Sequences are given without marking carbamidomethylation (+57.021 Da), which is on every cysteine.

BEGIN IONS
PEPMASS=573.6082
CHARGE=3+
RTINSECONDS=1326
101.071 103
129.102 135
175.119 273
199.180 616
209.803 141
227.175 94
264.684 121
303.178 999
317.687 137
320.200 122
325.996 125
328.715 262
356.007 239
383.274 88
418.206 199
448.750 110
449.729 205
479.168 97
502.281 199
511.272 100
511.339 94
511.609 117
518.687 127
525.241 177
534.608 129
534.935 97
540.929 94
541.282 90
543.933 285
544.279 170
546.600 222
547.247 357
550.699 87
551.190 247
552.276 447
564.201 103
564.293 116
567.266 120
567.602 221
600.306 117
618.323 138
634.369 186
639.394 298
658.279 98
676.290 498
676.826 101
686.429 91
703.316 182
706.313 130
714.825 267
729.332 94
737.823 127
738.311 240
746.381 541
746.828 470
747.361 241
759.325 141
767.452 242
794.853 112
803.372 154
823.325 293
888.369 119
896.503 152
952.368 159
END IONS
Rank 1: LIRQQQEM[+15.9949]EEDQR
ID confidence: 0.99
Mods: oxidation on M8; Formula: C68H115N23O27S; Intensity explained: 56%; Bonds covered: 12 of 12; Protein match: Focal adhesion kinase 1 (PTK2, Q05397); Location: 812-824
Annotation: 101.071 -> imm(Q), 175.119 -> y(1), 199.180 -> a(2), 227.175 -> b(2), 303.178 -> y(2), 320.200 -> b(5)²⁺, 383.274 -> b(3), 418.206 -> y(3), 448.750 -> b(7)²⁺, 511.339 -> b(4), 541.282 -> int(RQQQ), 547.247 -> y(4), 552.276 -> p-CH4SO³⁺, 567.602 -> p-H2O³⁺, 639.394 -> b(5), 658.279 -> y(5)-H2O, 676.290 -> y(5), 714.825 -> y(11)-CH4SO²⁺, 737.823 -> y(11)-H2O²⁺, 738.311 -> y(11)-NH3²⁺, 746.828 -> y(11)²⁺, 759.325 -> y(6)-CH4SO, 767.452 -> b(6), 794.853 -> y(12)-NH3²⁺, 803.372 -> y(12)²⁺, 823.325 -> y(6), 888.369 -> y(7)-CH4SO, 896.503 -> b(7), 952.368 -> y(7)

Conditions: Species of origin: Homo sapiens. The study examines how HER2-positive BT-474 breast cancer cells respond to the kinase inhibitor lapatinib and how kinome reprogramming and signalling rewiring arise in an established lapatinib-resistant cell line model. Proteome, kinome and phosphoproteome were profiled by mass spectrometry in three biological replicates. The sample: material: cultured breast cancer cells. Proteolysis: trypsin. Fragmentation technique: HCD.